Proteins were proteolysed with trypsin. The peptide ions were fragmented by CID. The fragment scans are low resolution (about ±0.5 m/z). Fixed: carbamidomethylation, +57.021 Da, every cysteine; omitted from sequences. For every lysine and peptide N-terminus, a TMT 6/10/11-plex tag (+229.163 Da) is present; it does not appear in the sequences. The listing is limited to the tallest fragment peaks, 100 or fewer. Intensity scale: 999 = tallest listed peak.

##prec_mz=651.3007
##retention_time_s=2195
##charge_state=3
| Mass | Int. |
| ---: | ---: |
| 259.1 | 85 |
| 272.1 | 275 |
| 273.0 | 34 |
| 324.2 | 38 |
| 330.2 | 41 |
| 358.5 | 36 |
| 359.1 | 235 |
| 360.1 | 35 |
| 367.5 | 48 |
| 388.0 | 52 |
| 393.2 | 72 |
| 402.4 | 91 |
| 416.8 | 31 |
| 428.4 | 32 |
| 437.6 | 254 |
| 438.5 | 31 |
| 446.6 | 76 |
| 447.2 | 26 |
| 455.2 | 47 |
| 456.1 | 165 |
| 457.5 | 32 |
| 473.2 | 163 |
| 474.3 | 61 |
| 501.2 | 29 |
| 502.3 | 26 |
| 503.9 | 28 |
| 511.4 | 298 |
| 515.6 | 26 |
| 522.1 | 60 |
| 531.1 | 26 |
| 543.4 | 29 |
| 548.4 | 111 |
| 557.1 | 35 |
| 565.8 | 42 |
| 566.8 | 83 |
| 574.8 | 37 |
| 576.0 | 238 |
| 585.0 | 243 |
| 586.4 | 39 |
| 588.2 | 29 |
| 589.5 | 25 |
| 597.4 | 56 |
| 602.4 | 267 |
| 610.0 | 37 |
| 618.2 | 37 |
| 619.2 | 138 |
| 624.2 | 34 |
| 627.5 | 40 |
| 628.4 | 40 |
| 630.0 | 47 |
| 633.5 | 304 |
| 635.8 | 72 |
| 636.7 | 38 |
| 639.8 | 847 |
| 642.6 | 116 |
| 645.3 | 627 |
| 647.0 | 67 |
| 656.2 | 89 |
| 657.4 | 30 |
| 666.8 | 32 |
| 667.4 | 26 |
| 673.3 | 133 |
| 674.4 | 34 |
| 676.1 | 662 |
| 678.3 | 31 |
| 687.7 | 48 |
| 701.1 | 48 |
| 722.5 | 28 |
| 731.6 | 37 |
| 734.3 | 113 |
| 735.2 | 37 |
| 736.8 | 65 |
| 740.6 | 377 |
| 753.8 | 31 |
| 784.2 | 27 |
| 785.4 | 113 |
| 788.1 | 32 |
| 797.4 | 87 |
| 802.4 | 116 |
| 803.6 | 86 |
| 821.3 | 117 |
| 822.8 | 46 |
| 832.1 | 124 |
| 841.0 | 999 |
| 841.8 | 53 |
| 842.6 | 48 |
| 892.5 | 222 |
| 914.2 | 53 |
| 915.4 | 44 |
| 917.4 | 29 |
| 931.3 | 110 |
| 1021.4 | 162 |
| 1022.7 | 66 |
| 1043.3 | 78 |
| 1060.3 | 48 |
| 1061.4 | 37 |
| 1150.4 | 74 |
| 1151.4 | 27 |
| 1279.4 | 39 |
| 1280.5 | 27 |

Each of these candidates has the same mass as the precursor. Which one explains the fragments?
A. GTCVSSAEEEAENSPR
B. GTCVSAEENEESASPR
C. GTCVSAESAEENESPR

Answer: A
For the b and y ions, the match counts are 20 for A, 8 for B and 11 for C.

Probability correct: 99%
Assigned peaks:
  841.0 b14^2+
  676.1 b11^2+
  645.3 prec-H2O^3+
  740.6 b12^2+
  511.4 b8^2+
  272.1 y2
  602.4 y5
  576.0 b9^2+
  359.1 y3
  892.5 b7
  456.1 y4-NH3
  473.2 y4
  1021.4 b8
  673.3 y6
  832.1 b14-H2O^2+
  821.3 b6
  802.4 y7
  734.3 b5
  931.3 y8
  656.2 y6-NH3
  797.4 b13^2+
  259.1 a1
  474.3 y4 13C
  455.2 y4-H2O
  735.2 b5 13C
  674.4 y6 13C
  657.4 y6-NH3 13C